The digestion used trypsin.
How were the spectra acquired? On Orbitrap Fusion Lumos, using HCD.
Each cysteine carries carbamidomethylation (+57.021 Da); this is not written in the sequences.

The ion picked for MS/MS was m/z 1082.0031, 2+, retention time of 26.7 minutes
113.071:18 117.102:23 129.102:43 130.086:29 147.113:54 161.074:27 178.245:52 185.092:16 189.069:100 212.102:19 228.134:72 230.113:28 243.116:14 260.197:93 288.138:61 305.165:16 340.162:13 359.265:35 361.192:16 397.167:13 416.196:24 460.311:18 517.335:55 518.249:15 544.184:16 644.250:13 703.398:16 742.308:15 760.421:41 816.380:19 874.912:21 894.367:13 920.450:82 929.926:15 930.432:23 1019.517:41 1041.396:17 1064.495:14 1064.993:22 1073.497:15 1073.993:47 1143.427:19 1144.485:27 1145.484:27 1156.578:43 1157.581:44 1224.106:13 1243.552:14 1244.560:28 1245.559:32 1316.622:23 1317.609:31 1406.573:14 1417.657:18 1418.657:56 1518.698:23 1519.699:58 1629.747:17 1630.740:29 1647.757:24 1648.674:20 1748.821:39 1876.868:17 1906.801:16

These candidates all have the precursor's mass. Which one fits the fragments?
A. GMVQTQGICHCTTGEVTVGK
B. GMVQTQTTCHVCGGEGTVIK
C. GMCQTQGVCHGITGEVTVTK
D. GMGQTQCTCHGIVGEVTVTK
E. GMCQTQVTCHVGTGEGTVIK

Answer: B
Matching b and y ions: 5 for A, 17 for B, 2 for C, 2 for D and 7 for E.

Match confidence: near certain
Annotation: 147.113 is y1; 260.197 is y2; 359.265 is y3; 460.311 is y4; 517.335 is y5; 703.398 is y7; 760.421 is y8; 920.450 is y9; 1019.517 is y10; 1156.578 is y11; 1417.657 is y13; 1518.698 is y14; 189.069 is b2; 288.138 is b3; 416.196 is b4; 1144.485 is b10; 1243.552 is b11; 129.102 is y1-H2O; 130.086 is y1-NH3; 1629.747 is y15-NH3; 929.926 is y17-NH3^2; 894.367 is b17-NH3^2; 161.074 is a2; 1073.497 is precursor-NH3^2; 212.102 is int. QT-H2O; 228.134 is int. VQ; 230.113 is int. QT; 397.167 is int. CHV; 930.432 is y17-NH3^2 iso1; 1145.484 is b10 iso1; 1157.581 is y11 iso1; 1630.740 is y15-NH3 iso1